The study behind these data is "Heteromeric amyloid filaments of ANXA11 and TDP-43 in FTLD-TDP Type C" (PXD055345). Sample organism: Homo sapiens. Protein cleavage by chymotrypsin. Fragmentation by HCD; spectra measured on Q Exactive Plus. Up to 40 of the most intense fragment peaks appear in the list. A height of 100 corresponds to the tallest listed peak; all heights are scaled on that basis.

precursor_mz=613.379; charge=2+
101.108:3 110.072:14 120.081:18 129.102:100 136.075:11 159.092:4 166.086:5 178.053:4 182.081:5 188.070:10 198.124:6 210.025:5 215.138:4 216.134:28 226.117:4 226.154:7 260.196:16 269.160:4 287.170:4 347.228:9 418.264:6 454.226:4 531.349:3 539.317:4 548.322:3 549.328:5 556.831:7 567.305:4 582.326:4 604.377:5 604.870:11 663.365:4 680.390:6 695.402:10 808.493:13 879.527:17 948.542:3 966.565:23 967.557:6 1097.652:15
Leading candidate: KPENLLLASKL
How sure: very strong
Modifications: none
Share of listed intensity explained: 41%
Backbone bonds with an ion: 7 of 10
Observed mass: 1224.743 Da
Peak annotations: 260.196 -> y_2 | 347.228 -> y_3 | 418.264 -> y_4 | 531.349 -> y_5 | 1097.652 -> y_10 | 549.328 -> y_10^2 | 226.154 -> b_2 | 582.326 -> b_5 | 695.402 -> b_6 | 808.493 -> b_7 | 879.527 -> b_8 | 966.565 -> b_9 | 948.542 -> b_9-H2O | 539.317 -> b_10-NH3^2 | 101.108 -> a_1 | 604.377 -> precursor-H2O^2 | 604.870 -> precursor-NH3^2 | 269.160 -> int. ASK-H2O | 287.170 -> int. ASK | 454.226 -> int. PENL